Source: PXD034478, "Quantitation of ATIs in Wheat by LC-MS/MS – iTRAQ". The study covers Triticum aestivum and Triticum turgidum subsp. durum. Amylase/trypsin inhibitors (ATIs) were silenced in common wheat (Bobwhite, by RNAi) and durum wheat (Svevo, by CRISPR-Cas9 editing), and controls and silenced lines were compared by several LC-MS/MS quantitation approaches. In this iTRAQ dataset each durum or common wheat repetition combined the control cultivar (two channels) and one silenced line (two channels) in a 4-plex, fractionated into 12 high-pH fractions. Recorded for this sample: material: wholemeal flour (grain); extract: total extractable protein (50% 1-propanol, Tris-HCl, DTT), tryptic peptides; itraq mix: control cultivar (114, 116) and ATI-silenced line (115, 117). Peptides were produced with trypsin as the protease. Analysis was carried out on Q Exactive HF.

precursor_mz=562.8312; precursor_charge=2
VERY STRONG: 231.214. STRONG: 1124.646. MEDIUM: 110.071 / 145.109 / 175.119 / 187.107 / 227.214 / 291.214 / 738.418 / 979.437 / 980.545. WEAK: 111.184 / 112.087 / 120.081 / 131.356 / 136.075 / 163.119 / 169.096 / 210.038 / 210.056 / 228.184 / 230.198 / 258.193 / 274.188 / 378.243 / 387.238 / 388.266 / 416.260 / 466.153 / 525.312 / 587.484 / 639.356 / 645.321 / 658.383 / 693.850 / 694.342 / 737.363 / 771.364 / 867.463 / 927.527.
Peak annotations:
1124.646 p
145.109 intact tag
291.214 y1
738.418 y5
378.243 y2
639.356 y4
867.463 y6
387.238 b2
258.193 b1
525.312 y3
230.198 a1
120.081 F immonium
274.188 y1-NH3
Candidates, best first:
1. [+144.1021]-LEVNFSK[+144.1021] - secure, 99%
Modified residues: an iTRAQ 4-plex tag on the N-terminus and an iTRAQ 4-plex tag on K7 | Precursor error: -0.2 ppm | Neutral mass: 1123.648 Da | Order not shown by the fragments: none